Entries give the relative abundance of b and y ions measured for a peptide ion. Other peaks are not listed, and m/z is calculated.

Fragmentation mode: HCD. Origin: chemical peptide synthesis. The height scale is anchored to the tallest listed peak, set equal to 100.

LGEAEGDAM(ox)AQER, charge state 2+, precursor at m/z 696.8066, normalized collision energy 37
171.113, 100 [b2];
175.119, 46 [y1];
300.155, 74 [b3];
304.162, 22 [y2];
361.169, 4 [y6^2+];
371.193, 19 [b4];
432.220, 26 [y3];
500.235, 2 [b5];
503.257, 59 [y4];
650.293, 24 [y5];
672.284, 2 [b7];
721.330, 59 [y6];
836.357, 20 [y7];
893.378, 94 [y8];
1022.421, 39 [y9];
1093.458, 28 [y10];
1222.500, 4 [y11];
1279.522, 9 [y12]

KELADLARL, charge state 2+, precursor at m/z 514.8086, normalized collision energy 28
132.102, 2 [y1];
258.145, 15 [b2];
288.203, 3 [y2];
359.240, 9 [y3];
371.229, 16 [b3];
442.266, 7 [b4];
449.261, 11 [b8^2+];
472.324, 36 [y4];
557.293, 11 [b5];
587.351, 30 [y5];
658.388, 57 [y6];
670.377, 2 [b6];
741.414, 2 [b7];
771.472, 100 [y7];
900.515, 82 [y8]

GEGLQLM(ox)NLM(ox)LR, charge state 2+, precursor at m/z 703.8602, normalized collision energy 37
175.119, 28 [y1];
187.071, 61 [b2];
244.093, 100 [b3];
288.203, 22 [y2];
357.177, 13 [b4];
435.238, 19 [y3];
548.323, 11 [y4];
662.365, 26 [y5];
809.401, 21 [y6];
1050.543, 9 [y8]

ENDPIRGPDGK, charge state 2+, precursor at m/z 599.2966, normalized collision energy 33
147.113, 12 [y1];
204.134, 82 [y2];
244.093, 8 [b2];
319.161, 2 [y3];
359.120, 10 [b3];
416.214, 3 [y4];
420.240, 100 [y8^2+];
473.235, 17 [y5];
477.754, 13 [y9^2+];
534.775, 14 [y10^2+];
629.337, 15 [y6];
725.358, 10 [b6];
742.421, 7 [y7];
782.379, 4 [b7];
839.473, 68 [y8];
954.500, 17 [y9];
994.459, 44 [b9];
1051.480, 9 [b10];
1068.543, 2 [y10]

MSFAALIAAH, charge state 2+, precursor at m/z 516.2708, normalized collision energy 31
156.077, 70 [y1];
219.080, 57 [b2];
227.114, 44 [y2];
298.151, 60 [y3];
366.148, 28 [b3];
407.235, 12 [y8^2+];
411.235, 56 [y4];
437.185, 13 [b4];
508.222, 4 [b5];
524.319, 55 [y5];
595.356, 100 [y6];
666.393, 86 [y7];
813.462, 56 [y8];
900.494, 53 [y9]

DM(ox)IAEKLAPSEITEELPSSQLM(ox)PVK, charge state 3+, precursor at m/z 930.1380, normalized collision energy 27
147.113, 6 [y1];
263.070, 12 [b2];
343.234, 21 [y3];
376.154, 6 [b3];
447.191, 6 [b4];
490.269, 6 [y4];
501.768, 18 [y9^2+];
558.310, 3 [y10^2+];
576.233, 6 [b5];
601.292, 9 [b11^2+];
603.353, 3 [y5];
657.834, 6 [b12^2+];
708.358, 9 [b13^2+];
772.879, 3 [b14^2+];
817.412, 9 [b7];
818.444, 6 [y7];
837.401, 6 [b15^2+];
888.450, 44 [b8];
905.476, 6 [y8];
1002.529, 100 [y9];
1115.613, 9 [y10];
1201.577, 12 [b11];
1244.656, 6 [y11];
1314.661, 9 [b12];
1373.698, 3 [y12];
1474.746, 3 [y13]

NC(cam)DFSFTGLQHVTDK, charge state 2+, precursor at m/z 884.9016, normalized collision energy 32
147.113, 19 [y1];
262.140, 20 [y2];
275.081, 100 [b2];
363.187, 55 [y3];
390.108, 92 [b3];
462.256, 25 [y4];
537.176, 16 [b4];
573.301, 4 [y10^2+];
599.315, 52 [y5];
616.817, 7 [y11^2+];
624.208, 8 [b5];
690.351, 7 [y12^2+];
727.373, 20 [y6];
747.865, 8 [y13^2+];
827.880, 14 [y14^2+];
840.457, 10 [y7];
897.479, 63 [y8];
998.527, 65 [y9];
1145.595, 43 [y10];
1232.627, 68 [y11];
1307.547, 10 [b11];
1379.695, 34 [y12];
1406.616, 7 [b12];
1494.722, 39 [y13]

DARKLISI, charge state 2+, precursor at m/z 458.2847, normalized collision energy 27
132.102, 20 [y1];
187.071, 3 [b2];
219.134, 100 [y2];
292.679, 7 [b5^2+];
332.218, 3 [y3];
343.172, 4 [b3];
349.221, 36 [b6^2+];
365.253, 1 [y6^2+];
392.737, 35 [b7^2+];
400.771, 69 [y7^2+];
471.267, 11 [b4];
573.397, 2 [y5];
584.352, 39 [b5];
697.436, 98 [b6];
729.498, 2 [y6];
784.468, 15 [b7]

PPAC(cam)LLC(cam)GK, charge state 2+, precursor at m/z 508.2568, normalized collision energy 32
147.113, 9 [y1];
195.113, 5 [b2];
204.134, 20 [y2];
266.150, 5 [b3];
364.165, 31 [y3];
375.685, 2 [y6^2+];
426.181, 8 [b4];
459.730, 100 [y8^2+];
477.249, 18 [y4];
539.265, 16 [b5];
590.333, 13 [y5];
652.349, 18 [b6];
750.364, 32 [y6];
812.379, 6 [b7];
821.401, 39 [y7];
869.401, 3 [b8];
918.454, 71 [y8]

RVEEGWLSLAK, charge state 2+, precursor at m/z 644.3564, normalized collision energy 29
147.113, 95 [y1];
218.150, 91 [y2];
331.234, 25 [y3];
379.185, 16 [b6^2+];
385.219, 12 [b3];
418.266, 34 [y4];
435.727, 20 [b7^2+];
479.243, 22 [b8^2+];
514.262, 18 [b4];
531.350, 10 [y5];
571.283, 16 [b5];
757.363, 62 [b6];
870.447, 53 [b7];
903.493, 29 [y8];
957.479, 100 [b8];
1070.563, 79 [b9];
1141.600, 86 [b10]

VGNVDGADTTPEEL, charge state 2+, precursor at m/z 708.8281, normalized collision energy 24
132.102, 11 [y1];
261.145, 11 [y2];
271.140, 7 [b3];
370.208, 6 [b4];
390.187, 2 [y3];
485.235, 6 [b5];
487.240, 100 [y4];
588.288, 11 [y5];
613.294, 7 [b7];
689.335, 2 [y6];
728.321, 7 [b8];
804.362, 4 [y7];
829.369, 5 [b9];
930.416, 35 [b10];
1047.448, 3 [y10];
1156.512, 18 [b12];
1285.554, 9 [b13]